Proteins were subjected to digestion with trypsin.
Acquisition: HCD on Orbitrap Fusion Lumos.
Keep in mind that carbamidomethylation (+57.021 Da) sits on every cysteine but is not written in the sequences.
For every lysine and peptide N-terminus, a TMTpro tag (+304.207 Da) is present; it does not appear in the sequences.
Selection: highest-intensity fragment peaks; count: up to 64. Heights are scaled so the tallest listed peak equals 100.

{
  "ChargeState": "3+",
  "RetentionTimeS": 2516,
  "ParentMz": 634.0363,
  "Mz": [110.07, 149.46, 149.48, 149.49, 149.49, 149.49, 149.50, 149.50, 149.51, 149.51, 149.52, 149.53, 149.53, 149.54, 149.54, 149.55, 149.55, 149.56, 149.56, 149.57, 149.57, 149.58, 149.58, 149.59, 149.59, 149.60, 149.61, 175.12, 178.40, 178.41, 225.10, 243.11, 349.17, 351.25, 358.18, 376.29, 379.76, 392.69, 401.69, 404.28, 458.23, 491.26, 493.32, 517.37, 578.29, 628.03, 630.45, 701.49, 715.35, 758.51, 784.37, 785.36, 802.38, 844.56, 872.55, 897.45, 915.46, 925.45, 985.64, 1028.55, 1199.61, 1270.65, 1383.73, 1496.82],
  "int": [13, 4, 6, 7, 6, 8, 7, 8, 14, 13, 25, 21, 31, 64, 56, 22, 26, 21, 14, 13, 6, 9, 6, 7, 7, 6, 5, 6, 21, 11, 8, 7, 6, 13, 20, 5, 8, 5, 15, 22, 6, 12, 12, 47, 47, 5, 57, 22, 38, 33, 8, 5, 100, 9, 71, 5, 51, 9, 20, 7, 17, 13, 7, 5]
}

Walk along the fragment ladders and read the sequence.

Precursor record: m/z 634.0363 | charge 3+ | neutral mass 1899.087 Da.

Reading from the C-terminal end, the y series starts at water plus a proton (19.018):
y1 175.12: +156.10 = R
y 491.26: +316.14 = possibly C(+57.02) + R
y 578.29: +87.03 = S
y 715.35: +137.06 = H
y 802.38: +87.03 = S
y 915.46: +113.08 = L/I
y 1028.55: +113.09 = L/I
y 1199.61: +171.06 = possibly G + N
y 1270.65: +71.04 = A
y 1383.73: +113.08 = L/I
y 1496.82: +113.09 = L/I
Going from the last y ion to the whole peptide (MH+): 403.27 = V with the terminal +304.21

The b ladder begins at 1.007 (a proton) and is read from the N-terminus:
b1 404.28: +403.27 = V with the terminal +304.21
b2 517.37: +113.09 = L/I
b3 630.45: +113.08 = L/I
b4 701.49: +71.04 = A
b5 758.51: +57.02 = G
b6 872.55: +114.04 = N
b7 985.64: +113.09 = L/I

These steps get as far as VLLAGNLLSHS[gap 316.14]R, leaving the gaps open. Each L may be isoleucine.

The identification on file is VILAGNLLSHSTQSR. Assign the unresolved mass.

316.14 = TQS (calculated 316.138)
The peptide's calculated mass is 1899.086 Da.

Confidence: near certain, 99%
Fragment assignments:
y1 175.12
y4 491.26
y5 578.29
y6 715.35
y6++ 358.18
y7 802.38
y7++ 401.69
y8 915.46
y8++ 458.23
y9 1028.55
y11 1199.61
y12 1270.65
y13 1383.73
y14 1496.82
b1 404.28
b2 517.37
b3 630.45
b4 701.49
b5 758.51
b6 872.55
b7 985.64
y6-H2O++ 349.17
y7-H2O 784.37
y7-NH3 785.36
y7-H2O++ 392.69
y8-H2O 897.45
a1 376.29
a6 844.56
precursor-H2O+++ 628.03
int(SH) 225.10
int(AGN) 243.11
imm(H) 110.07